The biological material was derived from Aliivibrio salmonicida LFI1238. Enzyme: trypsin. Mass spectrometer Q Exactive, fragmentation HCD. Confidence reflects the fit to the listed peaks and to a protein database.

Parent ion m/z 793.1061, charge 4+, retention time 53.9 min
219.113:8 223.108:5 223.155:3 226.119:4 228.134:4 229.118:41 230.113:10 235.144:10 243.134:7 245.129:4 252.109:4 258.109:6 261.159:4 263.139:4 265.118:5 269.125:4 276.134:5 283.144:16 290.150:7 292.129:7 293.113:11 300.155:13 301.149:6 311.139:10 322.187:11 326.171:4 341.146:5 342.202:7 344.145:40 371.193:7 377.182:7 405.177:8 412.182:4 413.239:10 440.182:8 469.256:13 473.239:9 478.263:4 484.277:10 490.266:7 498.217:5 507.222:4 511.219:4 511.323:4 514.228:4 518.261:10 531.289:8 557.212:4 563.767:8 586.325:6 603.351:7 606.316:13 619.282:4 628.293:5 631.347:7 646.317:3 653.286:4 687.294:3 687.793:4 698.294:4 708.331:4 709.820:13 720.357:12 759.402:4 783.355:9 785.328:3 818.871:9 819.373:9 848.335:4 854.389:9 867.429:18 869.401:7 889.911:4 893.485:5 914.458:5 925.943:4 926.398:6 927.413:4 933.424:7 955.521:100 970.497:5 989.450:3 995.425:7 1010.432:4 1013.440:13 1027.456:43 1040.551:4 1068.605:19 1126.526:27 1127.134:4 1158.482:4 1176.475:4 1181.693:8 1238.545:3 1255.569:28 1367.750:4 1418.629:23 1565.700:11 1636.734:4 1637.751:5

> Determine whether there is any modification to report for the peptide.
Yes. Modification(s): oxidation on M8 and carbamidomethylation on C21.

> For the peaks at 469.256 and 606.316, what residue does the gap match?
The step is 137.060; histidine (H) has residue mass 137.059 and matches it.

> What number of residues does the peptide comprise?
The peptide is 27 residues long.

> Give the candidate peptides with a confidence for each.
- DLDLGGHM[Oxidation]ASYQSAAAFYEVC[Carbamidomethyl]FNHFFR (almost certain)

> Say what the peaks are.
228.134 LGG internal | 229.118 b2+ | 230.113 SAA internal | 252.109 NH internal | 265.118 YE-CO internal | 283.144 FY-CO internal | 290.150 AAF internal | 292.129 YQ internal | 293.113 YE internal | 301.149 SAAA internal | 311.139 FY internal | 322.187 y2+ | 342.202 LDL internal | 344.145 b3+ | 440.182 FYE internal | 469.256 y3+ | 498.217 b10-H2O++ | 507.222 b10++ | 511.219 AFYE internal | 514.228 y7++ | 563.767 y8++ | 606.316 y4+ | 619.282 y9-H2O++ | 628.293 y9++ | 687.294 b13-H2O++ | 687.793 b13-H2O++ isotope | 708.331 b7+ | 709.820 y10++ | 720.357 y5+ | 783.355 y11++ | 818.871 y12++ | 819.373 y12++ isotope | 854.389 y13++ | 867.429 y6+ | 889.911 y14++ | 926.398 b9+ | 933.424 y15++ | 995.425 b10-H2O+ | 1010.432 y7-NH3+ | 1013.440 b10+ | 1027.456 y7+ | 1126.526 y8+ | 1158.482 b11-H2O+ | 1238.545 y9-NH3+ | 1255.569 y9+ | 1418.629 y10+ | 1565.700 y11+ | 1636.734 y12+ | 1637.751 y12+ isotope
Likely also present: FAGELLPVIDNLER, charge 2, m/z 793.43; its peaks: 219.113 b2+ | 276.134 b3+ | 405.177 b4+ | 518.261 b5+ | 531.289 y4+ | 631.347 b6+ | 646.317 y5+ | 759.402 y6+ | 955.521 y8+ | 1068.605 y9+ | 1181.693 y10+ | 1367.750 y12+